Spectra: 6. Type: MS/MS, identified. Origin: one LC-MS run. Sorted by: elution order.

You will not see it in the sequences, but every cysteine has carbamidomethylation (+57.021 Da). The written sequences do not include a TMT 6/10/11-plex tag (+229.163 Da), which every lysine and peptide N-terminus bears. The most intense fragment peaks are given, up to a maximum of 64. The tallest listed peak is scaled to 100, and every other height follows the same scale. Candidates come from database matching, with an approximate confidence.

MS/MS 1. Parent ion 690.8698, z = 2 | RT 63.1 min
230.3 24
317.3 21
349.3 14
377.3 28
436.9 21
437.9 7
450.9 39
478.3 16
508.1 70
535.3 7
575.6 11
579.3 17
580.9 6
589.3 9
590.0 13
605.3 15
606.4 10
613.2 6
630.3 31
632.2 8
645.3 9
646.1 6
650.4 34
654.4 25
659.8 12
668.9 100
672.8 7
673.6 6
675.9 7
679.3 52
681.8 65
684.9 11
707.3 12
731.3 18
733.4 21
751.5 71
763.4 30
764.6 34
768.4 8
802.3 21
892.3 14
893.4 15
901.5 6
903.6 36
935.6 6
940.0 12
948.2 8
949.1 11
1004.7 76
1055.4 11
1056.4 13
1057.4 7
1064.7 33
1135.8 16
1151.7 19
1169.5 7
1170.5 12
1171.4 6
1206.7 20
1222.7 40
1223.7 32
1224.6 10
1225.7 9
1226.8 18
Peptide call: FTTATPSEAAR
Assignment confidence: firm
Alternatives: none in contention
Error: +0.2 ppm
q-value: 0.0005
Observed mass: 1379.725 Da
Assigned peaks: 317.3 y3, 349.3 a1, 377.3 b1, 478.3 b2, 579.3 b3, 613.2 y6-NH3, 630.3 y6, 650.4 b4, 681.8 precursor-H2O 2+, 731.3 y7, 733.4 b5-H2O, 751.5 b5, 802.3 y8, 903.6 y9, 935.6 b7, 1004.7 y10, 1064.7 b8, 1135.8 b9, 1206.7 b10

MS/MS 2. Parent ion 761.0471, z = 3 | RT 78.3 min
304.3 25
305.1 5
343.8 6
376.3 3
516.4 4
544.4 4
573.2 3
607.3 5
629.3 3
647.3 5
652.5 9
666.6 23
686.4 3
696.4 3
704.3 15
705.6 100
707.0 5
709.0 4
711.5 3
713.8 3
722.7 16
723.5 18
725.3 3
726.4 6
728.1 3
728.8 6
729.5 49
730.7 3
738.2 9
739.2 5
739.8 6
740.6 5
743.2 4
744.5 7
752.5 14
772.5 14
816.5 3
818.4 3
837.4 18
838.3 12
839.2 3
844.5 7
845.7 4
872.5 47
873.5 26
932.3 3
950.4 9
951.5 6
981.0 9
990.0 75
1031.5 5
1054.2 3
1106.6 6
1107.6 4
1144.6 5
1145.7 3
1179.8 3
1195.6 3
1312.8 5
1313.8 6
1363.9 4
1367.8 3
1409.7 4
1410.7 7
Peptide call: ANMTGPAPPAGHLVMTSDER
Assignment confidence: firm
Alternatives: none in contention
Error: +0.0 ppm
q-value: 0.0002
Observed mass: 2280.119 Da
Assigned peaks: 304.3 y2 or y5 2+, 607.3 y5, 629.3 b4-H2O, 647.3 b4, 666.6 b12 2+, 686.4 b5-H2O, 704.3 b5, 705.6 y13 2+, 722.7 b13 2+, 738.2 y6, 739.2 y6 iso1, 772.5 b14 2+, 837.4 y7, 838.3 y7 iso1, 844.5 a7, 872.5 b7, 873.5 b7 iso1, 950.4 y8, 981.0 b18-NH3 2+ or b18-H2O 2+, 990.0 b18 2+, 1054.2 b19 2+, 1144.6 y10, 1145.7 y10 iso1, 1409.7 y13

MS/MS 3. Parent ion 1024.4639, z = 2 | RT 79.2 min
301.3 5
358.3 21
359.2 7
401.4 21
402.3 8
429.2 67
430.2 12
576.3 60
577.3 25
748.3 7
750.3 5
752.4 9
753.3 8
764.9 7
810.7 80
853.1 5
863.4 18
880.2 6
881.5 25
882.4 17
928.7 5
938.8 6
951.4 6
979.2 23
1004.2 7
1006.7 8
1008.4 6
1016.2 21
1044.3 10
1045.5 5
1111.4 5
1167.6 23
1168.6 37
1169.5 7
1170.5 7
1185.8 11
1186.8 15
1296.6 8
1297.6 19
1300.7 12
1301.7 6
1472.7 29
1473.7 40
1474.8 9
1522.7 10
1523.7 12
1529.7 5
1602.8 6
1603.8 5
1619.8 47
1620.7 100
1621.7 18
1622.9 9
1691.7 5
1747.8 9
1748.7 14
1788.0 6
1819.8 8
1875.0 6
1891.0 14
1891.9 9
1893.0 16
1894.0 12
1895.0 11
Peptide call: AGAPPEEGCAMGDLCGAR
Assignment confidence: firm
Alternatives: none in contention
Error: +0.4 ppm
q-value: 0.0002
Observed mass: 2046.913 Da
Assigned peaks: 301.3 b1, 358.3 b2, 359.2 b2 iso1, 401.4 a3, 429.2 b3, 430.2 b3 iso1, 576.3 y5, 577.3 y5 iso1, 748.3 y7, 752.4 b6, 810.7 y15 2+, 863.4 b7-H2O, 881.5 b7, 882.4 b7 iso1, 1167.6 y11, 1296.6 y12, 1300.7 b11, 1301.7 b11 iso1, 1472.7 b13, 1522.7 y14, 1602.8 y15-NH3, 1603.8 y15-NH3 iso1, 1619.8 y15, 1747.8 y17

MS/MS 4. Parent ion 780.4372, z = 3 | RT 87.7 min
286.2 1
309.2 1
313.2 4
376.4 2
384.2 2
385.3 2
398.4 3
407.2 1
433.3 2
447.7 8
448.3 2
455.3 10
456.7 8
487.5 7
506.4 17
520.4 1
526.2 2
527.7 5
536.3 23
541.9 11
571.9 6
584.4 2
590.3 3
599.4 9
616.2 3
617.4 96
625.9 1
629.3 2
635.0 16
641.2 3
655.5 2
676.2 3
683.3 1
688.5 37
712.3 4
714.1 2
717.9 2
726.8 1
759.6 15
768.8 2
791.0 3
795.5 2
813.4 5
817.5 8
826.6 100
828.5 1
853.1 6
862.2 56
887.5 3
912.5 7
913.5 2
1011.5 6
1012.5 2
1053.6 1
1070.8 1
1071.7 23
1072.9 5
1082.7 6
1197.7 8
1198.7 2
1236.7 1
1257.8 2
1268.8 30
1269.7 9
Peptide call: GVTPAGTVVADAPSQAAPSGK
Assignment confidence: firm
Alternatives: none in contention
Error: -0.0 ppm
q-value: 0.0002
Observed mass: 2338.290 Da
Assigned peaks: 433.3 y2, 487.5 b3, 506.4 b9 2+, 536.3 y9 2+, 541.9 b10 2+, 571.9 y10 2+, 599.4 b11 2+ or y4-H2O, 617.4 y4, 635.0 b12 2+, 655.5 b5, 688.5 y5, 759.6 y6, 791.0 b15 2+, 795.5 b7-H2O, 817.5 b16-H2O 2+, 826.6 b16 2+, 853.1 b17-H2O 2+, 862.2 b17 2+, 887.5 y7, 912.5 b8, 913.5 b8 iso1, 1011.5 b9, 1012.5 b9 iso1, 1071.7 y9, 1072.9 y9 iso1, 1082.7 b10, 1197.7 b11, 1198.7 b11 iso1, 1257.8 y11, 1268.8 b12, 1269.7 b12 iso1

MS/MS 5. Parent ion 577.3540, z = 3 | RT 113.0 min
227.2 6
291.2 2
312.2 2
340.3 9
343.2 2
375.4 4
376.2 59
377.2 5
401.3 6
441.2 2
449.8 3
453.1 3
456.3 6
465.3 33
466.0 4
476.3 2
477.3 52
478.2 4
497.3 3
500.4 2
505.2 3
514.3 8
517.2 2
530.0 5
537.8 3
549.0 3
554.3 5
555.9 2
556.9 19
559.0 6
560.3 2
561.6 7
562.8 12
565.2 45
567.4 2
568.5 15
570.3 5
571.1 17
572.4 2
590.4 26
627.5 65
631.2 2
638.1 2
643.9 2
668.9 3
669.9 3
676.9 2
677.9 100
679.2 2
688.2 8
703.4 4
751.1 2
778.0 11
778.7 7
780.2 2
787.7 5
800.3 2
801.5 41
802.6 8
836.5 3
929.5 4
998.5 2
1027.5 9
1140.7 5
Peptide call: NSVTGLPEIITK
Assignment confidence: firm
Alternatives: none in contention
Error: +0.6 ppm
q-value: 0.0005
Observed mass: 1729.040 Da
Assigned peaks: 376.2 y1, 377.2 y1 iso1, 401.3 b6 2+, 449.8 b7 2+, 465.3 y6 2+, 477.3 y2, 478.2 y2 iso1, 514.3 b8 2+, 571.1 b9 2+, 572.4 y3-H2O, 590.4 y3, 627.5 b10 2+, 631.2 b4, 677.9 b11 2+, 688.2 b5, 703.4 y4, 801.5 b6, 802.6 b6 iso1, 929.5 y6, 1027.5 b8, 1140.7 b9

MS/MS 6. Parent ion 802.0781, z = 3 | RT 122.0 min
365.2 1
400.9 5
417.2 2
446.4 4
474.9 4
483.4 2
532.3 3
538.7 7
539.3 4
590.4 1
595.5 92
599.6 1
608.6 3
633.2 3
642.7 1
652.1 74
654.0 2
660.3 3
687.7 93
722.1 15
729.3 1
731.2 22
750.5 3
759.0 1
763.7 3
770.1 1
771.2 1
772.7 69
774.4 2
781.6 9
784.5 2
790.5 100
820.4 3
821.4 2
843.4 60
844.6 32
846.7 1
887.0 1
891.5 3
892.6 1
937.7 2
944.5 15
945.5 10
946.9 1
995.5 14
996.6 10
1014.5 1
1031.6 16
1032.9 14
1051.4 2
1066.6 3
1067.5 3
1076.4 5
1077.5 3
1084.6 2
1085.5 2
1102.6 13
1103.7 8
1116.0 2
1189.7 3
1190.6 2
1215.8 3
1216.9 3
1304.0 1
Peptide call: QACACAGQLLASTPLTDIER
Assignment confidence: good
Alternatives: none in contention
Error: +1.5 ppm
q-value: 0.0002
Observed mass: 2403.212 Da
Assigned peaks: 417.2 y3, 532.3 y4, 595.5 b9 2+, 608.6 y11 2+, 633.2 y5, 652.1 b10 2+, 660.3 b4, 687.7 b11 2+, 722.1 b12-H2O 2+, 731.2 b12 2+, 772.7 b13-H2O 2+, 781.6 b13 2+, 820.4 b5, 821.4 b5 iso1, 843.4 y7, 844.6 y7 iso1, 891.5 b6, 892.6 b6 iso1, 944.5 y8, 945.5 y8 iso1, 1031.6 y9, 1076.4 b8, 1077.5 b8 iso1, 1084.6 y10-H2O, 1085.5 y10-H2O iso1, 1102.6 y10, 1103.7 y10 iso1, 1189.7 b9, 1190.6 b9 iso1, 1215.8 y11, 1216.9 y11 iso1

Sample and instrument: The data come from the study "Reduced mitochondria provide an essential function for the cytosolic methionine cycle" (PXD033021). This sample is of Paratrimastix pyriformis origin. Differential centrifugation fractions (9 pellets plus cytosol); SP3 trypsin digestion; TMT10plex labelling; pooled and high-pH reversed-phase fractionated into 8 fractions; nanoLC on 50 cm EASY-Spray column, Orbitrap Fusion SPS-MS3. The sample: material: cells; tmt channels: differential centrifugation subcellular fractions (LOPIT). Proteins were subjected to digestion with trypsin. Precursors were fragmented using CID; instrument: Orbitrap Fusion. Low-resolution MS/MS; allow 0.5 m/z on fragment masses.